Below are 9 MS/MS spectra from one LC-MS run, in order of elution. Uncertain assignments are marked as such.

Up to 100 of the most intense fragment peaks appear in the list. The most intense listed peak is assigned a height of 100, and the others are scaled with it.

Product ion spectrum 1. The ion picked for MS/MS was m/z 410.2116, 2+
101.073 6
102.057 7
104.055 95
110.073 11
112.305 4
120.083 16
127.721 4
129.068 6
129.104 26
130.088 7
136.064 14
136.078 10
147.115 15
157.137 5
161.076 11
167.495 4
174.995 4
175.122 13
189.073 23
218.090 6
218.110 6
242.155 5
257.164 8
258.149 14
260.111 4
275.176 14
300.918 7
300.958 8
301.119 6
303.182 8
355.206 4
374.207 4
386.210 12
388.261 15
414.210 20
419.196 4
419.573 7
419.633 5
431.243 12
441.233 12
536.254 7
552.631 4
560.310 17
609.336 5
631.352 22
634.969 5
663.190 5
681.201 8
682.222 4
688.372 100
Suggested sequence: MGAGDIQK
Match probability: 0.99
Taxon: Brochothrix thermosphacta
Ion assignments:
* 101.07 = immonium Q
* 104.06 = immonium M
* 129.07 = int(GA)
* 129.10 = y1-H2O+
* 130.09 = y1-NH3+
* 147.12 = y1+
* 161.08 = a2+
* 189.07 = b2+
* 242.16 = int(IQ)
* 257.16 = y2-H2O+
* 258.15 = y2-NH3+
* 260.11 = b3+
* 275.18 = y2+
* 301.12 = int(GAGD)
* 388.26 = y3+
* 560.31 = y5+
* 631.35 = y6+
* 688.37 = y7+

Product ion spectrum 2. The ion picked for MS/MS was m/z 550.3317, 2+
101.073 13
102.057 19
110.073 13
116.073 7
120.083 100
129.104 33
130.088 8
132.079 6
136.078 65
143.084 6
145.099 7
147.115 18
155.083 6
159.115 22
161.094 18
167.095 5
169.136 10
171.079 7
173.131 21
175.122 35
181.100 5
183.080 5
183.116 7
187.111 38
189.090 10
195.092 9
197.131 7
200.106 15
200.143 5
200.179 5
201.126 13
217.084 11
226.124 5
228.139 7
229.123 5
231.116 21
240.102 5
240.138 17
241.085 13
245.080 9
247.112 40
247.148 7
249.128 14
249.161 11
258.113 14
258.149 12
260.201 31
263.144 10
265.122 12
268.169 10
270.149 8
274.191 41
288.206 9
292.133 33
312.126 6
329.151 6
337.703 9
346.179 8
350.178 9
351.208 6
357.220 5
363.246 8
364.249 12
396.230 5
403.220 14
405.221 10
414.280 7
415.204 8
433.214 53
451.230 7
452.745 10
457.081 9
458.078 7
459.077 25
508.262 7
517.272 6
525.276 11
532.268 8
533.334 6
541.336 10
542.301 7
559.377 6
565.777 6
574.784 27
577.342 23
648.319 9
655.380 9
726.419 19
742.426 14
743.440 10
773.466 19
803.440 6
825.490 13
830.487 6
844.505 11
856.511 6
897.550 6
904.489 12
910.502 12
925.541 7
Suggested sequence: GSIVAIRPMR
Match probability: 0.60
Ion assignments:
* 175.12 = y1+
* 240.14 = b3-H2O+
* 258.15 = b3+
* 357.22 = b4+
* 403.22 = y3+
* 541.34 = b6+
* 542.30 = y4-NH3+
* 655.38 = y5-NH3+
* 726.42 = y6-NH3+
* 743.44 = y6+
* 825.49 = y7-NH3+
* 897.55 = a9+
* 925.54 = b9+

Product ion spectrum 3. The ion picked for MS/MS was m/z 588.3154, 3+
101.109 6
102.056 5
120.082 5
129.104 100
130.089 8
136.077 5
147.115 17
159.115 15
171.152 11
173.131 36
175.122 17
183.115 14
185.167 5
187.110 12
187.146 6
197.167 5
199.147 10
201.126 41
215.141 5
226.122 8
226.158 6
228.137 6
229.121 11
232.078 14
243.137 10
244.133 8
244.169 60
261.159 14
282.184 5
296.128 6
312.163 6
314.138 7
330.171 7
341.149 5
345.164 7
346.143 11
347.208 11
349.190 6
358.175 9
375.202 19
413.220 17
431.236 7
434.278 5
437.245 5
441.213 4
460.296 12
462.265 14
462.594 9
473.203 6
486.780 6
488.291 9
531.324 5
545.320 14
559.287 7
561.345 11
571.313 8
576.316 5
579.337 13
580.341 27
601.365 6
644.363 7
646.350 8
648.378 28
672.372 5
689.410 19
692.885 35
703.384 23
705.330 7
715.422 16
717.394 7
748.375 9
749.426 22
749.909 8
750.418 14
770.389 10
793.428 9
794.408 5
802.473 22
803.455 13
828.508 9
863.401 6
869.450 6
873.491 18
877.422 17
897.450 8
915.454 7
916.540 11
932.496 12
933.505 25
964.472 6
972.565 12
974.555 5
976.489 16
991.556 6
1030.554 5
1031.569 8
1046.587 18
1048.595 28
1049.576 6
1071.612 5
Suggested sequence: EVTIKDNN[Deamidated]VTSTIATR
Match probability: 0.55
Competing matches: EVTIKDN[Deamidated]NVTSTIATR (confidence 0.35)
Ion assignments, taking the likeliest candidate:
* 101.11 = immonium K
* 102.06 = a1+
* 175.12 = y1+
* 201.13 = a2+
* 229.12 = b2+
* 312.16 = b3-H2O+
* 330.17 = b3+
* 347.21 = y3+
* 460.30 = y4+
* 561.35 = y5+
* 648.38 = y6+
* 717.39 = y13++
* 749.43 = y7+
* 897.45 = b8-H2O+
* 915.45 = b8+

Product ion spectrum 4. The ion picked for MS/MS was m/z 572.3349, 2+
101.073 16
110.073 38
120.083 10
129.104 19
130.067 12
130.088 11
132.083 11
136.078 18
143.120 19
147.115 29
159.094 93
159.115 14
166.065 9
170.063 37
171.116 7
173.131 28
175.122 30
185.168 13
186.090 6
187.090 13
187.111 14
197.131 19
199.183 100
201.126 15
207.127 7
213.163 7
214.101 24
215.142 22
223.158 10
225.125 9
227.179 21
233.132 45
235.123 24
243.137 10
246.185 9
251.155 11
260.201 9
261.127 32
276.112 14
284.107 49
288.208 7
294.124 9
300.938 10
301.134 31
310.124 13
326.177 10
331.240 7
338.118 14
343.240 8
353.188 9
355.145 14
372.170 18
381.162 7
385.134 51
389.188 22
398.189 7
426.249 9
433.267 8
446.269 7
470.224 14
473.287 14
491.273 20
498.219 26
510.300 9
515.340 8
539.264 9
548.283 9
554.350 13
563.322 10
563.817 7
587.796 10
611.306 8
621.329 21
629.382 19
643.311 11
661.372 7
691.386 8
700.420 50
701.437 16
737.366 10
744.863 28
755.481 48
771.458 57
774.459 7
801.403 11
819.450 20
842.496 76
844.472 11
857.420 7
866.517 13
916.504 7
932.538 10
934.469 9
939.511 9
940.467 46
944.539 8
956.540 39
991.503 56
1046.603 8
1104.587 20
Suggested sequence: PYQPLVEAVK
Match probability: 0.75
Ion assignments:
* 101.07 = immonium Q
* 129.10 = y1-H2O+
* 130.09 = y1-NH3+
* 136.08 = immonium Y
* 147.12 = y1+
* 233.13 = a2+
* 246.19 = y2+
* 261.13 = b2+
* 389.19 = b3+
* 433.27 = y8-H2O++
* 446.27 = y4+
* 563.32 = p-H2O++
* 563.82 = p-NH3++
* 755.48 = y7+
* 866.52 = y8-NH3+
* 1046.60 = y9+

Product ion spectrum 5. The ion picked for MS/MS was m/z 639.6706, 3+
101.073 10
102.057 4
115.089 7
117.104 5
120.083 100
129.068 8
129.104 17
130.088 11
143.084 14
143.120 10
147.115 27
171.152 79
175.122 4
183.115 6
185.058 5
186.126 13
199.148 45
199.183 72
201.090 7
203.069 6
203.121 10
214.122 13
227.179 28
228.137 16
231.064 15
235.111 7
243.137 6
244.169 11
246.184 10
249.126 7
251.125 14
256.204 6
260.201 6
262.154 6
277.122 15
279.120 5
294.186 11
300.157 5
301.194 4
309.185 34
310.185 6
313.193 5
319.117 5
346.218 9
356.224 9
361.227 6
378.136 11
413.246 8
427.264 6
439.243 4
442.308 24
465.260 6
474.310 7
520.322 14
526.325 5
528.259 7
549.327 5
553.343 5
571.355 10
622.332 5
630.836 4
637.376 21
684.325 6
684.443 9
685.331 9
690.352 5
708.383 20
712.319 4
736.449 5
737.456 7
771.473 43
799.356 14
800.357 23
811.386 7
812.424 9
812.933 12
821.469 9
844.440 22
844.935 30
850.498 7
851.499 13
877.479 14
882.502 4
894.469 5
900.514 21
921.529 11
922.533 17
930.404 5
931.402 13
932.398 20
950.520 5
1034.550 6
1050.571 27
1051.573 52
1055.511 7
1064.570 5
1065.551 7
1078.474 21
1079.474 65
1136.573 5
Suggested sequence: GAVGGM[Oxidation]LAHEVPYEELVK as its M+2 isotope
Match probability: 0.65
Ion assignments:
* 101.07 = a2+
* 102.06 = immonium E
* 129.07 = b2+
* 129.10 = y1-H2O+
* 130.09 = y1-NH3+
* 147.12 = y1+
* 228.14 = b3+
* 246.18 = y2+
* 309.19 = y5++
* 439.24 = y7++
* 844.44 = y15++
* 844.94 = y15++ 13C
* 877.48 = y7+

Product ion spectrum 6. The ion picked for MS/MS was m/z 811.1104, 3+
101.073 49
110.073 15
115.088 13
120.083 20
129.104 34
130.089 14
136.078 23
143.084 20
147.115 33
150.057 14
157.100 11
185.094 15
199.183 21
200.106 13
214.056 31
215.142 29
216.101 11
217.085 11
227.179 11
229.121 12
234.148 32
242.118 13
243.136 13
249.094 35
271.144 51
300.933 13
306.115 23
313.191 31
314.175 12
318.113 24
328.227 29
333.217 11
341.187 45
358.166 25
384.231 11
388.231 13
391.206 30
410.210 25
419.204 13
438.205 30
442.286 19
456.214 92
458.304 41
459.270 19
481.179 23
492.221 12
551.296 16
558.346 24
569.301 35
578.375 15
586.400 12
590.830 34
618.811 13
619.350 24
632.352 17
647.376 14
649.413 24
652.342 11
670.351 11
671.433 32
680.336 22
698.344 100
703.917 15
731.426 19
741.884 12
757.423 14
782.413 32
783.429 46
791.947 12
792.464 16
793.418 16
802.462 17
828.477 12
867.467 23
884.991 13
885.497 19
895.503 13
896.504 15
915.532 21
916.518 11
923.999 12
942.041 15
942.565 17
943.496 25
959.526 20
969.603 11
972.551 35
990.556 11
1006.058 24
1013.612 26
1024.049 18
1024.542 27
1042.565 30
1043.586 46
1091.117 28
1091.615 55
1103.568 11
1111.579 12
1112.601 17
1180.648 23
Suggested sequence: TM[Oxidation]GIELADLQDKENAILVAGGVR as its M+2 isotope
Match probability: 0.85
Taxon: Brochothrix thermosphacta
Ion assignments:
* 101.07 = immonium Q
* 185.09 = b2-CH4SO+
* 242.12 = b3-CH4SO+
* 249.09 = b2+
* 306.12 = b3+
* 388.23 = y4+
* 391.21 = a4+
* 419.20 = b4+
* 459.27 = y5+
* 558.35 = y6+
* 671.43 = y7+
* 783.43 = y15-NH3++
* 791.95 = y15++
* 884.99 = y17++
* 885.50 = y17++ 13C
* 969.60 = y10+
* 1006.06 = y19++
* 1024.54 = b10-CH4SO+
* 1091.12 = y21++
* 1091.62 = y21++ 13C

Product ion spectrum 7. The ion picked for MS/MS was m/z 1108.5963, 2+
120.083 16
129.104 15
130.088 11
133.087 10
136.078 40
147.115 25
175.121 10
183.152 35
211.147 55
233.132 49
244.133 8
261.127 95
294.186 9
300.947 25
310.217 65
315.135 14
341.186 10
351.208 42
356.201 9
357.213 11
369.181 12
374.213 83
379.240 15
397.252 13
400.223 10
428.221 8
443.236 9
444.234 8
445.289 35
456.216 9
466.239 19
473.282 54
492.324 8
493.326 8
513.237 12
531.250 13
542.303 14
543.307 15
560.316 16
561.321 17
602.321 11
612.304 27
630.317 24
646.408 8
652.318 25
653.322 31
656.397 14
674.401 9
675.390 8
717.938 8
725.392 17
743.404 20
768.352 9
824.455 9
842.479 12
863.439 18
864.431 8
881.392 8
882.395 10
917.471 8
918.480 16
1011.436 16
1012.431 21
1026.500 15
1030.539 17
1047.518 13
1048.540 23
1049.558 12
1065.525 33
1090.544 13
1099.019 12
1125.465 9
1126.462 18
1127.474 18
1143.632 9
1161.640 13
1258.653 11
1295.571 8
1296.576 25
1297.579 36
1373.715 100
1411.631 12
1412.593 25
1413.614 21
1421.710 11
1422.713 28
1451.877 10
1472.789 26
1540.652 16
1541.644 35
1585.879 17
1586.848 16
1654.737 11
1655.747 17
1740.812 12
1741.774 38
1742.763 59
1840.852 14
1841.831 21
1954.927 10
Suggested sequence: ETGVSGVIVPDLPFEENATLK as its M+1 isotope
Match probability: 0.90
Taxon: Brochothrix thermosphacta
Ion assignments:
* 120.08 = immonium F
* 129.10 = y1-H2O+
* 130.09 = y1-NH3+
* 147.12 = y1+
* 369.18 = b4-H2O+
* 456.22 = b5-H2O+
* 513.24 = b6-H2O+
* 531.25 = b6+
* 602.32 = a7+
* 612.30 = b7-H2O+
* 630.32 = b7+
* 725.39 = b8-H2O+
* 743.40 = b8+
* 824.46 = b9-H2O+
* 842.48 = b9+
* 1030.54 = y9-H2O+
* 1048.54 = y9+
* 1143.63 = y10-H2O+
* 1161.64 = y10+
* 1258.65 = y11-H2O+
* 1373.72 = y12+
* 1472.79 = y13+
* 1585.88 = y14+

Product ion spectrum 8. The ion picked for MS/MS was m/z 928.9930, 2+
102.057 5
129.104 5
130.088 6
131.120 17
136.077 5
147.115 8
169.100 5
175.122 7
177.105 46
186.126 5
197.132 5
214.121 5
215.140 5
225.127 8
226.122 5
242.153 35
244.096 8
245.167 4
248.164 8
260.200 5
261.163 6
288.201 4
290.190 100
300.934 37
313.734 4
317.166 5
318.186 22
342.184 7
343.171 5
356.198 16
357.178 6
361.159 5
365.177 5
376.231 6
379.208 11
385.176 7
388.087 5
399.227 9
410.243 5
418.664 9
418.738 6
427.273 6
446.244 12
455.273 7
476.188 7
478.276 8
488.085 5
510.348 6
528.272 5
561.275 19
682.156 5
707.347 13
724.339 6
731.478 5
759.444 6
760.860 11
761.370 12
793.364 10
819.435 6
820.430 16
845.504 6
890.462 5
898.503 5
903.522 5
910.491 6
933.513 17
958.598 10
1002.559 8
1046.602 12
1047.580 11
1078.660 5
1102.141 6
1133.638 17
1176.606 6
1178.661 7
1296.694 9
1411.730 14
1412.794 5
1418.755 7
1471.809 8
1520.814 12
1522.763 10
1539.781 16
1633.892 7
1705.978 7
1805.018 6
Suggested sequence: [Carbamidomethyl]-FIQDYSILINDVMTK
Match probability: 0.65
Ion assignments:
* 129.10 = y1-H2O+
* 130.09 = y1-NH3+
* 136.08 = immonium Y
* 147.12 = y1+
* 177.11 = a1+
* 242.15 = int(IQ)
* 244.10 = int(QD)
* 248.16 = y2+
* 290.19 = a2+
* 318.19 = b2+
* 357.18 = int(IQD)
* 379.21 = y3+
* 446.24 = b3+
* 478.28 = y4+
* 561.28 = b4+
* 707.35 = y6+
* 724.34 = b5+
* 793.36 = b6-H2O+
* 820.43 = y7+
* 933.51 = y8+
* 1046.60 = y9+
* 1133.64 = y10+
* 1296.69 = y11+
* 1411.73 = y12+
* 1522.76 = y13-NH3+
* 1539.78 = y13+

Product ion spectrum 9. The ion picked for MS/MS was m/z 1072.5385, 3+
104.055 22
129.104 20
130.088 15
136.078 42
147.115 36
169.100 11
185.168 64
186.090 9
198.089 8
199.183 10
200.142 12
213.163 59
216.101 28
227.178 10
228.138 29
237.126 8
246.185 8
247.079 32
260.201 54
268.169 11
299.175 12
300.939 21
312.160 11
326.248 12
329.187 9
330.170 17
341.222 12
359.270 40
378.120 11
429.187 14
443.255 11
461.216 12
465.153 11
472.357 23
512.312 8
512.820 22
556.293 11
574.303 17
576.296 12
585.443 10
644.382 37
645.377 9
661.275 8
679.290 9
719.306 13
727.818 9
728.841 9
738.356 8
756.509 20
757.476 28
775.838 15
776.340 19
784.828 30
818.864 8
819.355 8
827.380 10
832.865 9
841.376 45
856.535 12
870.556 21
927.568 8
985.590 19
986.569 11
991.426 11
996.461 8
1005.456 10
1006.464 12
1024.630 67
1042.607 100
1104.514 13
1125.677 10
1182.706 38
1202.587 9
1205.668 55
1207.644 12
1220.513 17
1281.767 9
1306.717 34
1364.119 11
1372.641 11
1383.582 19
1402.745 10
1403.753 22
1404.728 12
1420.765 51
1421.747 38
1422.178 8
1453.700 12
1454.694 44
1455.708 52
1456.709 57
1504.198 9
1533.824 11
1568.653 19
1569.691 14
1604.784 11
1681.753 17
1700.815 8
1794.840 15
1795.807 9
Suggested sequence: MDMSLTMC[Carbamidomethyl]HLYANLLNTYGDNGNLLVLK as its M+1 isotope
Match probability: 0.98
Taxon: Brochothrix thermosphacta
Ion assignments:
* 104.06 = immonium M
* 129.10 = y1-H2O+
* 130.09 = y1-NH3+
* 136.08 = immonium Y
* 147.12 = y1+
* 247.08 = b2+
* 260.20 = y2+
* 299.18 = int(ANL)
* 326.25 = int(LLV)
* 329.19 = int(LNT)
* 341.22 = int(NLL)
* 359.27 = y3+
* 378.12 = b3+
* 465.15 = b4+
* 472.36 = y4+
* 585.44 = y5+
* 661.28 = b6-H2O+
* 679.29 = b6+
* 727.82 = b12++
* 756.51 = y7+
* 784.83 = b13++
* 832.87 = b14-NH3++
* 841.38 = b14++
* 870.56 = y8+
* 985.59 = y9+
* 996.46 = b17-H2O++
* 1005.46 = b17++
* 1042.61 = y10+
* 1205.67 = y11+
* 1220.51 = b10+
* 1306.72 = y12+
* 1383.58 = b11+
* 1402.75 = y13-H2O+
* 1403.75 = y13-NH3+
* 1420.77 = y13+
* 1568.65 = b13+
* 1681.75 = b14+
* 1794.84 = b15+

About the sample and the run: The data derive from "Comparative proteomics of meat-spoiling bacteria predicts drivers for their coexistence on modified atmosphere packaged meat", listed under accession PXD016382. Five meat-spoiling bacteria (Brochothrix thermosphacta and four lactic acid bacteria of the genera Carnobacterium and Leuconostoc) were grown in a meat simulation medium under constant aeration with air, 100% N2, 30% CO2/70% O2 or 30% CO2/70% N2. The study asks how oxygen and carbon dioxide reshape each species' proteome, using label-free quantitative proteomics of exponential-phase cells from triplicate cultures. Sample details: material: bacterial cells; medium: meat simulation medium; time: exponential growth phase. Protein digestion was performed with trypsin. MS instrument: Q Exactive HF-X | fragmentation: HCD.